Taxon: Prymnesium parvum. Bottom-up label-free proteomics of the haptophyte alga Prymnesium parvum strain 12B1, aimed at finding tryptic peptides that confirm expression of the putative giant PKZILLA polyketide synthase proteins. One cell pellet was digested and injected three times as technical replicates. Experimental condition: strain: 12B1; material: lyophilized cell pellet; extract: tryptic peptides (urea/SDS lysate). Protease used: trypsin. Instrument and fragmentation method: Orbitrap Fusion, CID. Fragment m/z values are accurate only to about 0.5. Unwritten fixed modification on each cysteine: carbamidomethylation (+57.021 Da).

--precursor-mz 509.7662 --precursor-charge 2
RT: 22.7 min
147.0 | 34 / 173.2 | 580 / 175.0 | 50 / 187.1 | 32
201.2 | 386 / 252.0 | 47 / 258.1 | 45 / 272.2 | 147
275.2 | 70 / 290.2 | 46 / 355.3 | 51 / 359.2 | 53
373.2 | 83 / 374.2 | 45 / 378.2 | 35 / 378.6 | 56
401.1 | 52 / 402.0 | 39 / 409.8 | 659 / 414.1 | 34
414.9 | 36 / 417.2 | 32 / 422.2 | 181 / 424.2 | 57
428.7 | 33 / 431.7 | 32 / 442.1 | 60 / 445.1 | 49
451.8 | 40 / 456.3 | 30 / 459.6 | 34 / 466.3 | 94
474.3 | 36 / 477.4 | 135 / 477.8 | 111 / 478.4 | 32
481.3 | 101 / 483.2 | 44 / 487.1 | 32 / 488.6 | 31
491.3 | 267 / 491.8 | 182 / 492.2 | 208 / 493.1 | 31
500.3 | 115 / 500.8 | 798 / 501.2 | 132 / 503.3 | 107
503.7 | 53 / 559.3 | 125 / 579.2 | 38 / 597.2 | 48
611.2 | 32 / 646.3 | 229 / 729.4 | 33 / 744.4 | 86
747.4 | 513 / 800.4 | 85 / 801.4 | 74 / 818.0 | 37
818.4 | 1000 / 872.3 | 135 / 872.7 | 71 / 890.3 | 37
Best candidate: SLATSHFQK (confidence 99%)
Modifications: none | Precursor mass error: -6.4 ppm | Matched intensity: 65% | Bonds covered: 8 of 8 | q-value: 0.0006 | From protein: Myosin motor domain-containing protein (AB1Y20_003399, A0AB34JD81) | Taxon: Prymnesium parvum | Neutral mass: 1017.518 Da
Interpreted peaks: 147.0 is y1 | 275.2 is y2 | 422.2 is y3 | 559.3 is y4 | 646.3 is y5 | 747.4 is y6 | 818.4 is y7 | 409.8 is y7(2+) | 466.3 is y8(2+) | 201.2 is b2 | 272.2 is b3 | 373.2 is b4 | 744.4 is b7 | 872.3 is b8 | 729.4 is y6-H2O | 800.4 is y7-H2O | 579.2 is b6-H2O | 173.2 is a2 | 500.8 is p-H2O(2+)